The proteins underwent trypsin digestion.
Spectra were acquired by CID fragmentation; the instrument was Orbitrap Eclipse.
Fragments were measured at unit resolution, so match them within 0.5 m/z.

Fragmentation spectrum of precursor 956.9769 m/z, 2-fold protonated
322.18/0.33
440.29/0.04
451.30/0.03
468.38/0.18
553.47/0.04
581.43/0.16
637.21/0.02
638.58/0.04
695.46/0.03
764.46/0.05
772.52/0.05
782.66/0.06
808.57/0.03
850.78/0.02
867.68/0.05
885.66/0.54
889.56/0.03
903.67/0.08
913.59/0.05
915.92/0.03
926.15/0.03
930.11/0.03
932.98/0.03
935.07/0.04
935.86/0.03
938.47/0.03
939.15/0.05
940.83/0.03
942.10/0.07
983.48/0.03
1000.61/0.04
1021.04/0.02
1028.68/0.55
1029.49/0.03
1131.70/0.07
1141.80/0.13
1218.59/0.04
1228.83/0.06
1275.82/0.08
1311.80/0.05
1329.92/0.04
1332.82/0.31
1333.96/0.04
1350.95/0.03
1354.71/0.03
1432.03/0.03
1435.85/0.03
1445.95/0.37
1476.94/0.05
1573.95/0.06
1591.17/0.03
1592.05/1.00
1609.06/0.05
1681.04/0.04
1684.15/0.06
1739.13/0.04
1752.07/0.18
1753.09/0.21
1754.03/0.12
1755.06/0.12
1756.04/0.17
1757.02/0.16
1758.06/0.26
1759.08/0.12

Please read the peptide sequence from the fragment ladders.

The precursor has m/z 956.9769 and charge 2+, which gives a neutral mass of 1911.939 Da.

Here is the y series, read from the C-terminus and starting from water plus a proton (19.018):
y? 772.52: +753.50 = an unresolved gap
y? 885.66: +113.14 = L/I
y? 1131.70: +246.04 = possibly D + M, or F + V, or M(+15.99) + V (order not shown)
y? 1275.82: +144.12 = possibly G + S (order not shown)
y? 1332.82: +57.00 = G
y? 1445.95: +113.13 = L/I
From the final y ion to the full peptide (MH+): 467.00 = Y with the terminal +304.21

b series, N-terminal end first, starting from the mass of a proton (1.007):
b1 468.38: +467.37 = Y with the terminal +304.21
b2 581.43: +113.05 = L/I
b3 638.58: +57.15 = G
b4 695.46: +56.88 = G
b5 782.66: +87.20 = S
b6 913.59: +130.93 = M
b7 1028.68: +115.09 = D
b8 1141.80: +113.12 = L/I
b9 1228.83: +87.03 = S
b10 1329.92: +101.09 = T
b11 1476.94: +147.02 = F
b12 1592.05: +115.11 = D
b13 1739.13: +147.08 = F
Delta mass, final b ion to full peptide (MH+ minus water): 155.81 = R

Peptide match [TMTpro]-YLGGSMDLSTFDFR; calc. mass 1911.936 Da. The mass differences alone cannot distinguish L from I.

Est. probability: 99%
Peak labels: b(1) (468.38), a(2) (553.47), b(2) (581.43), b(3) (638.58), b(4) (695.46), y(6) (772.52), b(5) (782.66), y(7)-H2O (867.68), y(7) (885.66), b(6) (913.59), b(7) (1028.68), b(7) isotope (1029.49), y(9) (1131.70), b(8) (1141.80), b(9) (1228.83), y(11) (1275.82), b(10)-H2O (1311.80), b(10) (1329.92), y(12) (1332.82), y(12) isotope (1333.96), y(13) (1445.95), b(11) (1476.94), b(12)-H2O (1573.95), b(12) (1592.05), b(13) (1739.13)